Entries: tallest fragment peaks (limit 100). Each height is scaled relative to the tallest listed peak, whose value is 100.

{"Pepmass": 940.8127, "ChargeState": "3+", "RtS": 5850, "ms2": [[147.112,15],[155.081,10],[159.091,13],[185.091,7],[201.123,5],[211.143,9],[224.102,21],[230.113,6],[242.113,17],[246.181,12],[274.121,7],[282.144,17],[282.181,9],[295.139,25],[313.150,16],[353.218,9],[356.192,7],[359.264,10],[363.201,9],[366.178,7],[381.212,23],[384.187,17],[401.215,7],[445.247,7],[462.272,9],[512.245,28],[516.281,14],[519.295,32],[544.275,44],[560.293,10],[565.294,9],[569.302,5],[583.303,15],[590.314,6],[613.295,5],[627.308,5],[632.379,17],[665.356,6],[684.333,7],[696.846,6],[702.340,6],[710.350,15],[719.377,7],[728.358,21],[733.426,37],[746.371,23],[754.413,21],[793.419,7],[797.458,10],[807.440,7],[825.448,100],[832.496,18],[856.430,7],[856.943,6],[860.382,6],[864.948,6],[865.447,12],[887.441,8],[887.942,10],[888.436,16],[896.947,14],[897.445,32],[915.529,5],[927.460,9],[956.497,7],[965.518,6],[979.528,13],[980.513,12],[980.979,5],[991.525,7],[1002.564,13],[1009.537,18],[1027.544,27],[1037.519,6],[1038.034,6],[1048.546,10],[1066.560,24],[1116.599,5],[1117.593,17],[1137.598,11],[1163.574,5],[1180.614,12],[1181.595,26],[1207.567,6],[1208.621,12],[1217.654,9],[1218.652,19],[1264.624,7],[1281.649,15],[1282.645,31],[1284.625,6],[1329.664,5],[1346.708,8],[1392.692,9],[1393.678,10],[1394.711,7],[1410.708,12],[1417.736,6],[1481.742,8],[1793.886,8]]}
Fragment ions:
- y1+ +K, 147.112
- y2+ +V, 246.181
- y3+ +L, 359.264
- y4+ +C, 462.272
- y5+ +G, 519.295
- y6+ +L, 632.379
- y7+ +T, 733.426
- y8+ +V, 832.496
- y9+ +M[Oxidation], 979.528
- y10+ +S, 1066.560
- y11+ +N[Deamidated], 1181.595
- y12+ +T, 1282.645
- y14+ +AQ, 1481.742
- y18+, 1793.886
- y18++, 897.445
- y21++ +PLA, 1038.034
- b6+, 583.303
- b7+ +Y, 746.371
- b9+ +PL, 956.497
- b10+ +A, 1027.544
- b15+, 1410.708
- y4-NH3+, 445.247
- y9-CH4SO+, 915.529
- y10-CH4SO+, 1002.564
- y10-H2O+, 1048.546
- y11-CH4SO+, 1117.593
- y11-H2O+, 1163.574
- y12-H2O+, 1264.624
- y13-NH3+, 1393.678
- y13-H2O++, 696.846
- y14-CH4SO+, 1417.736
- y18-CH4SO++, 865.447
- y18-H2O++, 888.436
- y20-NH3++, 980.979
- b2-H2O+, 185.091
- b3-H2O+, 282.144
- b6-H2O+, 565.294
- b7-H2O+, 728.358
- b10-H2O+, 1009.537
- int. PG, 155.081
- int. VT, 201.123
- int. PL, 211.143
- int. PGS-H2O, 224.102
- int. QT, 230.113
- int. PGS, 242.113
- int. LGC, 274.121
- int. PLA, 282.181
- int. APGS, 313.150
- int. PPSV, 381.212
- int. PGSAA, 384.187
- int. PGSAAQ, 512.245
- int. PPSVY, 544.275
Match: TTPPSVYPLAPGSAAQTN[Deamidated]SM[Oxidation]VTLGCLVK, 75%; else TTPPSVYPLAPGSAAQ[Deamidated]TNSM[Oxidation]VTLGCLVK, 20%
Positional isomers that this scan does not fully resolve.

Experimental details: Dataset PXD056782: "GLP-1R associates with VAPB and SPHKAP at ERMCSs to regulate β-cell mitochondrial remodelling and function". The sample is from Rattus norvegicus. The study asks how the activated GLP-1 receptor in pancreatic beta cells links to mitochondrial remodelling. Anti-FLAG co-immunoprecipitates from rat INS-1 832/3 cells stably expressing SNAP/FLAG-tagged human GLP-1R were analysed by label-free LC-MS/MS to define receptor interactors under vehicle versus brief agonist stimulation. Experimental condition: material: beta cell line (insulinoma cells); extract: anti-FLAG co-immunoprecipitate, on-bead tryptic digest. Protease for the digest: trypsin. The peptide ions were fragmented by HCD; the mass spectrometer was Q Exactive.